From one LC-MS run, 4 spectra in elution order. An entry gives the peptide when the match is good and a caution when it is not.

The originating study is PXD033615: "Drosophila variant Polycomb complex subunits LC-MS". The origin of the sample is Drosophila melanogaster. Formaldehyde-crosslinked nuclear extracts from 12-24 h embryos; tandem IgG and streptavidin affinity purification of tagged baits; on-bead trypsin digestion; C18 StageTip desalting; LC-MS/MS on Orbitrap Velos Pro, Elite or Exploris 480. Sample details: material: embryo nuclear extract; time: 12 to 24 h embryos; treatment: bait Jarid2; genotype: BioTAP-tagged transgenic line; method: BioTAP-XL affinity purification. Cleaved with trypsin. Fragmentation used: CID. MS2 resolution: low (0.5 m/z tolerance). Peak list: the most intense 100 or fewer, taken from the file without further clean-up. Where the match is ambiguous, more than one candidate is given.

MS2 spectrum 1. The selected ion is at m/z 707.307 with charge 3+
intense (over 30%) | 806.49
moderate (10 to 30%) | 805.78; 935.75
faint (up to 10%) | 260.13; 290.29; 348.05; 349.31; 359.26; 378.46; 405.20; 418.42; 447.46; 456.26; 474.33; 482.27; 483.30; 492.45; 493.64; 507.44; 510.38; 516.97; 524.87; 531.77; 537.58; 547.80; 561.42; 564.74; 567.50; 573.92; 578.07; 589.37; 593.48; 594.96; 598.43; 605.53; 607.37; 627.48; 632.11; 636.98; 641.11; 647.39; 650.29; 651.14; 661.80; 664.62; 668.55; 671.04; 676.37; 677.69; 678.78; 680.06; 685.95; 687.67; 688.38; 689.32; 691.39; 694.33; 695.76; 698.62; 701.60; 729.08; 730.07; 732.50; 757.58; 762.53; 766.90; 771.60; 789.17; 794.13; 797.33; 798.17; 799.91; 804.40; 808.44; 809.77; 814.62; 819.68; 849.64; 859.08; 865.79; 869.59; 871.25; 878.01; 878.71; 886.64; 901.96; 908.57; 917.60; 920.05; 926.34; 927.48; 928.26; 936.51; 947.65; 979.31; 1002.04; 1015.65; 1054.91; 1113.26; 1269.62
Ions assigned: 507.44 y12^2, 564.74 y13^2 +N(deam), 593.48 y14^2 +G, 678.78 y16^2 +GI, 729.08 y17^2 +T, 757.58 y18^2 +G, 805.78 y19^2 +P, 849.64 y20^2 +S, 878.01 y21^2 +G, 935.75 y22^2 +D, 510.38 b5, 348.05 b3-H2O, 405.20 b4-H2O, 797.33 y19-NH3^2 or y19-H2O^2
Peptide call: YSDGSPGTGIGN(deam)GHGGGSGSGANR
Confidence in the match: 0.95
Theoretical neutral mass: 2118.8951 Da; Backbone bonds with an ion: 10 of 23; Protein match: Polycomb protein Su(z)12 (Su(z)12, Q9NJG9); Precursor neutral mass: 2118.899 Da

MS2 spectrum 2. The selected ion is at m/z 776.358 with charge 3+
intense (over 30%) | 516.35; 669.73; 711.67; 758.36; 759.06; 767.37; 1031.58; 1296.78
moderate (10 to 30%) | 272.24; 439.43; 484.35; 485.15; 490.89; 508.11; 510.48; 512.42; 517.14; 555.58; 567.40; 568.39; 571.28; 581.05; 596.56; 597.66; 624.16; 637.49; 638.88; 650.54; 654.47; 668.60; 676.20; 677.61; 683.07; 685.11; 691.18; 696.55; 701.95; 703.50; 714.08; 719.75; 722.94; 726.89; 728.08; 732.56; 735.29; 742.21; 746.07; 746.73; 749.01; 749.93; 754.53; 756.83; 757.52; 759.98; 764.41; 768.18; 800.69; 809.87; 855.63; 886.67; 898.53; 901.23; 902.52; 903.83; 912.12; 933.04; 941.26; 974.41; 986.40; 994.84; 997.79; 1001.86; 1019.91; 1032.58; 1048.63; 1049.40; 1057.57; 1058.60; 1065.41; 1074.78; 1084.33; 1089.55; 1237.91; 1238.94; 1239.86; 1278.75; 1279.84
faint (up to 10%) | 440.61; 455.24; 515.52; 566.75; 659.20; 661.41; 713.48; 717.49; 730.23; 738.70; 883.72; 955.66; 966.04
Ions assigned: 1031.58 y10, 516.35 y10^2, 624.16 y12^2 +SQ, 1057.57 y21^2, 711.67 b7, 1296.78 b13, 1032.58 y10 isotope
Peptide call: NVLAQANPADSSQPGPM(ox)NAN(deam)GEK
Confidence in the match: 0.25
Other candidates: NVLAQANPADSSQPGPM(ox)N(deam)ANGEK (0.15)
These differ only in where the modification sits.
Precursor neutral mass: 2326.052 Da

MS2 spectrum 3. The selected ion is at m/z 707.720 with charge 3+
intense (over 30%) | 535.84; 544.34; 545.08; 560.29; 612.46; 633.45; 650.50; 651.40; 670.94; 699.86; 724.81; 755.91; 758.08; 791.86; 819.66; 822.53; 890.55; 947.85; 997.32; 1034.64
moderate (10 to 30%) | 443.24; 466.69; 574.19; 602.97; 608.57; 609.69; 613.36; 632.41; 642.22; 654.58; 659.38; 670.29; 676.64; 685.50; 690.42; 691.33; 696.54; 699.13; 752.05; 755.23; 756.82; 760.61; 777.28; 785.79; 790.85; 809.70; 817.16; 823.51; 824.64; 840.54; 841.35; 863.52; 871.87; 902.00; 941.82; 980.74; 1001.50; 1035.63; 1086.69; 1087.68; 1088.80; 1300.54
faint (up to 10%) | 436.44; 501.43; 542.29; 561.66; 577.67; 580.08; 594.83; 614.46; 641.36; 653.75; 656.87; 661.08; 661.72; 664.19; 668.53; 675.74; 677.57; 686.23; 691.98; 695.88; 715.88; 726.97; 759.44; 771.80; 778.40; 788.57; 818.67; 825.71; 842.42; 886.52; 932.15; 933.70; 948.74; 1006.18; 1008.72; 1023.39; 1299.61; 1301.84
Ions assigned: 632.41 y6, 760.61 y7 +K, 1087.68 y10 +PTE, 544.34 y10^2, 1299.61 y12 +PD, 650.50 y12^2, 840.54 y16^2, 947.85 y18^2 +DV, 997.32 y19^2 +V, 612.46 b6, 822.53 b8 +PI, 1034.64 b10 +PD, 613.36 b6 isotope, 823.51 b8 isotope, 1035.63 b10 isotope, 1088.80 y10 isotope
Peptide call: KVDVVAPIPDPTEKPSTAEK
Confidence in the match: 0.90
Theoretical neutral mass: 2120.1365 Da; Backbone bonds with an ion: 8 of 19; Protein match: Jumonji, AT rich interactive domain protein 2 (Jarid2, Q9VT00); Precursor neutral mass: 2120.138 Da

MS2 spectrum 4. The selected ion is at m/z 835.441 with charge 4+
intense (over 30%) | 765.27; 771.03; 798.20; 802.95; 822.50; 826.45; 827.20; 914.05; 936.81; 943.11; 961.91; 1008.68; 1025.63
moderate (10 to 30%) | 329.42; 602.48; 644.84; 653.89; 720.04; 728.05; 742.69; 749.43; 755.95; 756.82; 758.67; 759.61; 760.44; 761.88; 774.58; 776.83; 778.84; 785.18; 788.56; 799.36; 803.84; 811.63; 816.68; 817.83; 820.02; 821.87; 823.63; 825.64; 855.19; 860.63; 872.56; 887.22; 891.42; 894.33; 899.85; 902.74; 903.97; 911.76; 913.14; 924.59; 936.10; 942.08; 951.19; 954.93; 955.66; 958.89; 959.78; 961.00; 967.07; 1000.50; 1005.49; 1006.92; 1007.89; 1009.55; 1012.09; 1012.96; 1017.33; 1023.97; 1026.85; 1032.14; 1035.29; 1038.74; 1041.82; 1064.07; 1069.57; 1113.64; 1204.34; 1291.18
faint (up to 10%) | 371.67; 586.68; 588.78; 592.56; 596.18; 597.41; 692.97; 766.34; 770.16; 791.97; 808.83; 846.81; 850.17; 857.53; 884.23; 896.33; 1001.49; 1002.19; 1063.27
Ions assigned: 802.95 y14^2, 936.10 y16^2 +EH, 1000.50 y17^2 +E, 771.03 y19^3 +FY, 911.76 b15^2, 954.93 b16^2 +S, 1064.07 b18^2 +FA
Peptide call: LKLNNLDAFFYEEHSSFADEILKILQLK
Confidence in the match: 0.40
Precursor neutral mass: 3337.735 Da